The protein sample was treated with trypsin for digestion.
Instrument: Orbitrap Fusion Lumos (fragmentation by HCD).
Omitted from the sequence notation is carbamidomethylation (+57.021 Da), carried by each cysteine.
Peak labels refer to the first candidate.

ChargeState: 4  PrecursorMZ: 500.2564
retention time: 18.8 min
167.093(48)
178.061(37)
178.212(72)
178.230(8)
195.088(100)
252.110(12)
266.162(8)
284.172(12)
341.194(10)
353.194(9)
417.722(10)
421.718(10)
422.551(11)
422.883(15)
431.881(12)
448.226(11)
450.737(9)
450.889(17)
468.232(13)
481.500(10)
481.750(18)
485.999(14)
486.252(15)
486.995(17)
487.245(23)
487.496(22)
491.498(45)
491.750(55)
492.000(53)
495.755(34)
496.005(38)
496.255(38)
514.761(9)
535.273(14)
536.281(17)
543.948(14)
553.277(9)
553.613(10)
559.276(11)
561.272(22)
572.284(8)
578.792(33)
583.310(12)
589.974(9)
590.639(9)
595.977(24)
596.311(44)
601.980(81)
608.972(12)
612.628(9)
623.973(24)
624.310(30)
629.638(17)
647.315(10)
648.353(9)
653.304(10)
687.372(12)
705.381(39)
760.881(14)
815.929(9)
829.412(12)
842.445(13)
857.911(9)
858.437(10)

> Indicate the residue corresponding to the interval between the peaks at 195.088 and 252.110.
The gap equals 57.022 and corresponds to glycine (G), which has a residue mass of 57.021.

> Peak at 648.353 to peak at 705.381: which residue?
The gap is 57.028, which matches glycine (G), residue mass 57.021.

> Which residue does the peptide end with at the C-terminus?
K, lysine.

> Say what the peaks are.
195.088 -> b2, 601.980 -> y17^3, 167.093 -> a2, 705.381 -> y7, 496.005 -> prec-NH3^4, 496.255 -> prec-NH3^4 M+1, 495.755 -> prec-H2O^4, 578.792 -> b11^2, 450.889 -> b13^3, 486.252 -> y18^4 M+1, 485.999 -> y18^4, 535.273 -> y5, 760.881 -> b15^2, 842.445 -> y8, 284.172 -> y2, 252.110 -> b3, 431.881 -> b12^3, 829.412 -> b16^2, 341.194 -> y3, 553.613 -> b16^3 M+1, 647.315 -> b12^2, 421.718 -> y8^2, 514.761 -> b10^2, 553.277 -> b16^3, 450.737 -> b9^2, 648.353 -> y6, 353.194 -> y7^2, 572.284 -> b17^3, 266.162 -> y2-H2O

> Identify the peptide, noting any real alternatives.
- GHGLGRGHQQQHGLGHGHK (prob. 99%)